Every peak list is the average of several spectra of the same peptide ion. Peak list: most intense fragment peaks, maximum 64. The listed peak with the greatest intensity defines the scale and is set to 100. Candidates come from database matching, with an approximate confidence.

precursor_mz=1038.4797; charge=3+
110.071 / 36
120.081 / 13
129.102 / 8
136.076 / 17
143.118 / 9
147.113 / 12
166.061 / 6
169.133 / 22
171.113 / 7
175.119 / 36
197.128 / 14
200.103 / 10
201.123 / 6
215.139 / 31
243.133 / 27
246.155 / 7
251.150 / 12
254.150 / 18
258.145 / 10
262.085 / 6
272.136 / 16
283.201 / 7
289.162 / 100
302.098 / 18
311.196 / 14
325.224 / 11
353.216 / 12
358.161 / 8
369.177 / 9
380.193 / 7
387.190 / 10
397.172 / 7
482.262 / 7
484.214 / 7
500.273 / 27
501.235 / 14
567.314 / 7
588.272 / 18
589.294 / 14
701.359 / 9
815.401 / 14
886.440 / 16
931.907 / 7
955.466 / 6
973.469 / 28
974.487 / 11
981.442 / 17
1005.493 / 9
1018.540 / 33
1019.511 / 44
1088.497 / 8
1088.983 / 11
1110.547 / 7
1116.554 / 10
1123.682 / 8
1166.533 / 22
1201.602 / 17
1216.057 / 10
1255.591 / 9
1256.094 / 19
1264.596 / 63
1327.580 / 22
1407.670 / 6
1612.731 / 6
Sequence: LEDGLPVGVVD(+79.97)VVEGLDGC(+57.02)HSANISPDNR
Match confidence: high, 90%
Modified residues: phosphorylation on D11 and carbamidomethylation on C19; Chemical formula: C127H206N37O50PS; Intensity explained: 51%; Source protein: 6-phosphogluconolactonase (pgl, P52697); Residues whose order the peaks leave open: L1-E2, G4-D17, G18-H20, P26-D27
Peak identities: {"289.16": "y2", "175.12": "y1", "110.07": "Imm-H", "215.14": "a2", "973.47": "y9", "243.13": "b2", "1327.58": "y12", "169.13": "internal PV-CO", "302.10": "internal EDG", "588.27": "y5", "254.15": "internal PVG", "886.44": "y8", "272.14": "y2-NH3", "197.13": "internal PV", "815.40": "y7", "501.24": "y4", "353.22": "internal PVGV", "974.49": "y9 iso1", "1255.59": "b12-H2O", "701.36": "y6", "143.12": "internal GL-CO", "358.16": "b3", "484.21": "y4-NH3", "171.11": "internal GL", "397.17": "b4-H2O", "201.12": "internal IS", "955.47": "y9-H2O"}

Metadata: The analysed material came from Escherichia coli. Acquired with HCD fragmentation.